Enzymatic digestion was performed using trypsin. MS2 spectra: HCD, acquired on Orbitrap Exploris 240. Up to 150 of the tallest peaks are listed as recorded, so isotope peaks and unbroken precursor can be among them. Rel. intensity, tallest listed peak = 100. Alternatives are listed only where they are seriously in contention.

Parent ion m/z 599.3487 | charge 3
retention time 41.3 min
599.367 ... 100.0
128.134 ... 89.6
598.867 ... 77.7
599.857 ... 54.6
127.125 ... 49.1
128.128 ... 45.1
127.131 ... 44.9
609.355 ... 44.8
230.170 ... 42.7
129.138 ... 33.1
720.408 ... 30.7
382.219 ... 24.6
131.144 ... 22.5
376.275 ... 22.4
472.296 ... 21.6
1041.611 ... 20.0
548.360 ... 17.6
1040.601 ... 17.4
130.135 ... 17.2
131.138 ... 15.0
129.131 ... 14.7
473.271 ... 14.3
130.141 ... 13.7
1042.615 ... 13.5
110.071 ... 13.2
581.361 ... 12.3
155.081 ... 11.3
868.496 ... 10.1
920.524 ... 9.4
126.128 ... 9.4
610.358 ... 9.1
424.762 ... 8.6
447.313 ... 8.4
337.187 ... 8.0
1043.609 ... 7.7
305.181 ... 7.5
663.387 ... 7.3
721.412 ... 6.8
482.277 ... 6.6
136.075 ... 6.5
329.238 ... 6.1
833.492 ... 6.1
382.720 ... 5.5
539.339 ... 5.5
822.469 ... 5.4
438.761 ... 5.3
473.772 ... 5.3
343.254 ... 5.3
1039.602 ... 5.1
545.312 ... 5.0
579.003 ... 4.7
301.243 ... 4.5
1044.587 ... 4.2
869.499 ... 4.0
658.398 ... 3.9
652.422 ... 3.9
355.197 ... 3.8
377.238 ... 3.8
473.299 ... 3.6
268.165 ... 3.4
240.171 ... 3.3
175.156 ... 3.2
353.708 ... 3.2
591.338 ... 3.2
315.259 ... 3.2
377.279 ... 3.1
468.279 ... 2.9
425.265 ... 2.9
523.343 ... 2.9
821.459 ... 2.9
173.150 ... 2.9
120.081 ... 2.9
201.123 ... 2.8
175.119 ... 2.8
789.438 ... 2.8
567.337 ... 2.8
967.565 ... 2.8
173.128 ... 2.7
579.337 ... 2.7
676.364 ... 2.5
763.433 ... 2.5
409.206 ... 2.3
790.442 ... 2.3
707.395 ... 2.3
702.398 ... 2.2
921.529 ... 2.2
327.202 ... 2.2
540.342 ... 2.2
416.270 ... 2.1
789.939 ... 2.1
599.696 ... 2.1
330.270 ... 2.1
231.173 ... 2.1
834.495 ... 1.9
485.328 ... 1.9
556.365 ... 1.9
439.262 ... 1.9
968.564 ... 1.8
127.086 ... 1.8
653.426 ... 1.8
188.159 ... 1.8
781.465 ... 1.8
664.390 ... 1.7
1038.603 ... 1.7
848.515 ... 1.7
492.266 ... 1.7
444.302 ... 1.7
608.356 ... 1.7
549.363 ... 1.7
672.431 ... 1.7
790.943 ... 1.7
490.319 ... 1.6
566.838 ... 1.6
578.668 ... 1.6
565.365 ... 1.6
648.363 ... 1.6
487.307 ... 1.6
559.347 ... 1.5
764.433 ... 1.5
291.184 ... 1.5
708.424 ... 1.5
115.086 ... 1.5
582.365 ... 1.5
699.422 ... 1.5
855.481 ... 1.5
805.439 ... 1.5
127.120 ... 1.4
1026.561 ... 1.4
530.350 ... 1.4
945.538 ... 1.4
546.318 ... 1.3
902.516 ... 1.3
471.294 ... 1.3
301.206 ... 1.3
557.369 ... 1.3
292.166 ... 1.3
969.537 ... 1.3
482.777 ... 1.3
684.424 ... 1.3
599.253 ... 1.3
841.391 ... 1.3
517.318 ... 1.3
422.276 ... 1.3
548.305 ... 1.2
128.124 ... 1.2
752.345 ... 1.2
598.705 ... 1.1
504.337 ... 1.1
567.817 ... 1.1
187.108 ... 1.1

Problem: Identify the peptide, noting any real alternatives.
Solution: [TMT6plex]-IEHPGLSIGDTAK[TMT6plex], probability 99%

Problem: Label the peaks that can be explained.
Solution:
* 110.071 = imm H
* 126.128 = reporter
* 127.086 = internal PG-28
* 127.120 = reporter
* 127.125 = reporter
* 127.131 = reporter
* 128.124 = reporter
* 128.128 = reporter
* 128.134 = reporter
* 129.131 = reporter
* 129.138 = reporter
* 130.135 = reporter
* 130.141 = reporter
* 131.138 = reporter
* 131.144 = reporter
* 155.081 = internal PG
* 173.128 = internal LS-28
* 201.123 = internal LS
* 230.170 = intact tag
* 231.173 = intact tag 13C
* 268.165 = internal PGL
* 305.181 = b3^2
* 315.259 = a1
* 343.254 = b1
* 353.708 = b4^2
* 355.197 = internal PGLS
* 376.275 = y1
* 377.279 = y1 13C
* 382.219 = b5^2
* 382.720 = b5^2 13C
* 438.761 = b6^2
* 439.262 = b6^2 13C
* 444.302 = a2
* 447.313 = y2
* 468.279 = internal PGLSI
* 472.296 = b2
* 473.271 = b7-18^2
* 473.299 = b2 13C
* 473.772 = b7-18^2 13C
* 482.277 = b7^2
* 482.777 = b7^2 13C
* 530.350 = y3-18
* 548.360 = y3
* 549.363 = y3 13C
* 581.361 = a3
* 582.365 = a3 13C
* 609.355 = b3
* 610.358 = b3 13C
* 663.387 = y4
* 664.390 = y4 13C
* 702.398 = y5-18
* 720.408 = y5
* 721.412 = y5 13C
* 763.433 = b5
* 764.433 = b5 13C
* 833.492 = y6
* 834.495 = y6 13C
* 902.516 = y7-18
* 920.524 = y7
* 921.529 = y7 13C
* 945.538 = b7-18